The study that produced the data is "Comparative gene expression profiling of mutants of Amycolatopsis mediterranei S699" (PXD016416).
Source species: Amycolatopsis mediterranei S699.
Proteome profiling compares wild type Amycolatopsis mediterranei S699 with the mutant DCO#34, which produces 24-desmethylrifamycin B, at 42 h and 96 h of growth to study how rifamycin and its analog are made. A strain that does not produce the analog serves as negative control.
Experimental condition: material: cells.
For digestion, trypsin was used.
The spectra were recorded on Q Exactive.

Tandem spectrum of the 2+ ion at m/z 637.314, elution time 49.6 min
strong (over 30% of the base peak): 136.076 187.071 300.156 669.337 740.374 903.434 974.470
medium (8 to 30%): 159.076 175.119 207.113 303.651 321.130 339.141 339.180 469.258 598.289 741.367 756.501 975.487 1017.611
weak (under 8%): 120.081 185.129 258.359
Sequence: GEIAYAAEFFR (99%)
Mods: none
Monoisotopic mass: 1272.6139 Da
Intensity explained: 81%
Backbone bonds with an ion: 7 of 10
Organism: Amycolatopsis mediterranei
Order not fixed by the main ion series: G1-E2, A7-E8
Ion assignments: 120.081 = immonium F; 136.076 = immonium Y; 159.076 = a2; 175.119 = y1; 185.129 = int(IA); 187.071 = b2; 300.156 = b3; 469.258 = y3; 669.337 = y5; 740.374 = y6; 903.434 = y7; 974.470 = y8